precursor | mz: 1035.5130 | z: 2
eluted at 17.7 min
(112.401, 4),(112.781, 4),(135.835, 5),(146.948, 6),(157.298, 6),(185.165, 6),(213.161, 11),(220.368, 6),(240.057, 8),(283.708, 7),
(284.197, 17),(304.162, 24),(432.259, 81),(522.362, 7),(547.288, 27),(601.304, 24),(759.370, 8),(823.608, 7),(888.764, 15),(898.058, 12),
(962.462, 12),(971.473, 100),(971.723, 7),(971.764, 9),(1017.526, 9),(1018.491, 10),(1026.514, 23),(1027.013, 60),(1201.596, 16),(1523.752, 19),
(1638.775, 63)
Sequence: LVAAPNSTDNATRPDDERK [high, 90%]
Modified residues: none
Molecular formula: C84H140N28O33
Precursor mass error: -1.1 ppm
Matched intensity: 60%
Cleavages seen: 7 of 18
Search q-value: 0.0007
From protein: Osiris 23 (Osi23, Q9VA75)
Residues: 83-101
Protein's organism: Drosophila melanogaster
Labelled peaks: 432.259: y3, 1638.775: b16, 1027.013: parent-NH3^2+, 547.288: y4, 601.304: y10^2+, 1026.514: parent-H2O^2+, 1523.752: b15, 284.197: b3, 1201.596: y10, 962.462: b18^2+, 213.161: b2, 759.370: y6, 185.165: a2

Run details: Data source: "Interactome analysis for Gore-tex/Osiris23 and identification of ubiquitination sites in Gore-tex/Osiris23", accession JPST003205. The sample originates from Drosophila melanogaster. The sample: strain: Schneider 2 (S2) cells; material: cultured cells; medium: Sf-900II serum-free medium. Proteolytic enzyme: trypsin.